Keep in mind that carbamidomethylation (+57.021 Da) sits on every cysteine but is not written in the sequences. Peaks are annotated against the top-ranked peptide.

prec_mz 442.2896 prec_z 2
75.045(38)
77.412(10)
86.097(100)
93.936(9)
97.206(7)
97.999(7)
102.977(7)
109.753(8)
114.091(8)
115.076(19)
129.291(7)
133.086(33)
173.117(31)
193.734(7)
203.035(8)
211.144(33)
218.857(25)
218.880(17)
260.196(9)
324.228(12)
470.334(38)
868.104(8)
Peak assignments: none made
Possible identities: unassigned
Measured neutral mass: 882.565 Da

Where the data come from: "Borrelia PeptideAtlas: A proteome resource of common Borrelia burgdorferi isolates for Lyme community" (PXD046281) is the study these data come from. Species sampled: Borreliella burgdorferi.